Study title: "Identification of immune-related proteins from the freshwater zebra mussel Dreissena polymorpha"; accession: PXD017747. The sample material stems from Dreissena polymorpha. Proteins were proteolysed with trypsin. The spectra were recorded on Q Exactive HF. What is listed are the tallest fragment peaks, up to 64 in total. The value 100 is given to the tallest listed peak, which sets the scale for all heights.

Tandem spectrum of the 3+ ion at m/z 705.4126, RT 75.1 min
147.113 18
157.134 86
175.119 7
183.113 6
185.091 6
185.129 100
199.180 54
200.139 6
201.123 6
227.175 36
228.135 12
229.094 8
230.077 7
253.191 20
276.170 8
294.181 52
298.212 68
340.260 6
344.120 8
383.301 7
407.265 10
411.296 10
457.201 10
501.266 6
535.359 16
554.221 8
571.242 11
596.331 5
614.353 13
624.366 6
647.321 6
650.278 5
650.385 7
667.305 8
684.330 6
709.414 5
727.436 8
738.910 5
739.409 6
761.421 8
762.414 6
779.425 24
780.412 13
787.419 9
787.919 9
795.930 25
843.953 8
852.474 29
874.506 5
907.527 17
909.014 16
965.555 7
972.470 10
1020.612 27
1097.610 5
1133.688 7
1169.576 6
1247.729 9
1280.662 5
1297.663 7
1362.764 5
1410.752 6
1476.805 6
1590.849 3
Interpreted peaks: none made
Interpretation: none found